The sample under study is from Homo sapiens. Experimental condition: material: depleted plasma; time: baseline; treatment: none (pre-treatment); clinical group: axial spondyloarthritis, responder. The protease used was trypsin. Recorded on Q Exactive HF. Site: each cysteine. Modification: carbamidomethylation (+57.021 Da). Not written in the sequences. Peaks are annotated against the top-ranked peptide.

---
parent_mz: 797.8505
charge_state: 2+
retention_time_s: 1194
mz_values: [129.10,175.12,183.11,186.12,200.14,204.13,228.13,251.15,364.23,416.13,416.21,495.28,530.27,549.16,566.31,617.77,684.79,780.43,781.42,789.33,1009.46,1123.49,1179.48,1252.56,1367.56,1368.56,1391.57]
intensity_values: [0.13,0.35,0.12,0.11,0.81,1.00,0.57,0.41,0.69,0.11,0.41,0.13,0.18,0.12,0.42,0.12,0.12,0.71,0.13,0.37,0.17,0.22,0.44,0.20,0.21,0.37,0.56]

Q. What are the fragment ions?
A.
ion	m/z
y1-H2O	129.10
y2-H2O	186.12
a2	200.14
y2	204.13
b2	228.13
y4	416.21
y5	530.27
y10-H2O^2+	617.77
precursor-NH3^2+	789.33
y8	1009.46
y9	1123.49
b9	1179.48
y10	1252.56
y11	1367.56
b11	1391.57

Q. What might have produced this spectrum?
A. NLDENYCRNPDGK - high

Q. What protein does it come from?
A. Plasminogen (PLG, P00747), residues 318 to 330.